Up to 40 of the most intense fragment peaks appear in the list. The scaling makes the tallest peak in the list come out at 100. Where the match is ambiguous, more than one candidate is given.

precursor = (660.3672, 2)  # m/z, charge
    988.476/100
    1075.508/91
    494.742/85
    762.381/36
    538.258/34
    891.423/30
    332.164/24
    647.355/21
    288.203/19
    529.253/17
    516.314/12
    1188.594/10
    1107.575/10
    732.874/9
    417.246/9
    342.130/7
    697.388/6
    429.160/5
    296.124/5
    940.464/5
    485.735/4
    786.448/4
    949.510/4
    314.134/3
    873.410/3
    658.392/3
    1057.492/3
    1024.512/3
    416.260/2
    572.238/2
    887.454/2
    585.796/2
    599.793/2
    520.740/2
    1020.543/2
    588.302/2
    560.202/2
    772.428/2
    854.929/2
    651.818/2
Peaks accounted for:
416.260  y4
658.392  y6
786.448  y7
887.454  b8-NH3
949.510  y8
1020.543  y9
1107.575  y10
Possible sequences:
1) VLSAYQELLAGR - probable
Theoretical neutral mass: 1318.7245 Da
Precursor mass error: -3.5 ppm
Measured neutral mass: 1318.720 Da
Order not fixed by the main ion series: V1-L2, E7-L8, L9-R12
Another precursor seems to contribute: MLSPEDMVELR/2 at m/z 660.32, with y2 288.203, b3 332.164, y3 417.246, y4 516.314, y5 647.355, y6 762.381, y7 891.423, y8 988.476, y9 1075.508, y10 1188.594

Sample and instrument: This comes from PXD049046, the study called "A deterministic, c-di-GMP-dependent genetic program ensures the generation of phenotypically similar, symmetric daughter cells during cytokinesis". This sample is of Myxococcus xanthus origin. Recorded for this sample: material: cells; treatment: biotin 100 µM and cephalexin 35 µg/ml; time: 4 h; medium: 1% CTT liquid medium; extract: streptavidin enrichment of biotinylated proteins, on-bead tryptic digest. Enzyme used for proteolysis: trypsin. Instrument and fragmentation method: Orbitrap Exploris 480, HCD.